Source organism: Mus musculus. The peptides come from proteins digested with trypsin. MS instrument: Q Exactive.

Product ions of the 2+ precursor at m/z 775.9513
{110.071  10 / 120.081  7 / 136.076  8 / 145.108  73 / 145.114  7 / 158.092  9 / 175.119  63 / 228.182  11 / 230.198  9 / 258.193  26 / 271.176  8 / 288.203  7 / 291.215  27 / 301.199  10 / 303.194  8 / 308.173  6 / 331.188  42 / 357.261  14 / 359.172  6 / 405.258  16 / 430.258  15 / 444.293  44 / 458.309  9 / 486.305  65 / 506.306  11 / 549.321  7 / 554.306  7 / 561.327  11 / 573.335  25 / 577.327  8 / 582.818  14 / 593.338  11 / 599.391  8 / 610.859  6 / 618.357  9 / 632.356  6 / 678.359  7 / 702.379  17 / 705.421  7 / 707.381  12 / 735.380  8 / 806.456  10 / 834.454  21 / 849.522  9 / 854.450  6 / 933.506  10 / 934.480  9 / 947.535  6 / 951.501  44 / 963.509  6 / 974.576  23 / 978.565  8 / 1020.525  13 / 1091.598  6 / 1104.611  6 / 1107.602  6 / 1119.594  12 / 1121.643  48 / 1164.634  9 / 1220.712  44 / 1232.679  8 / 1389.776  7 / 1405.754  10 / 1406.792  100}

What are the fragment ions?
175.119 y1, 288.203 y2, 444.293 y4, 573.335 y5, 702.379 y6, 974.576 y7, 1121.643 y8, 561.327 y8^2, 1220.712 y9, 610.859 y9^2, 331.188 b1, 430.258 b2, 577.327 b3, 849.522 b4, 978.565 b5, 1107.602 b6, 554.306 b6^2, 1164.634 b7, 582.818 b7^2, 632.356 b8^2, 158.092 y1-NH3, 271.176 y2-NH3, 1104.611 y8-NH3, 303.194 a1, 678.359 FK(+144.10)EE internal, 120.081 imm. F, 145.108 whole tag

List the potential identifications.
#1 (+144.10)-WVFK(+144.10)EEGVLR (high, 99%)

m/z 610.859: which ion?
It is y9^2 at m/z 610.859: the last 9 residues (VFKEEGVLR), charge 2+.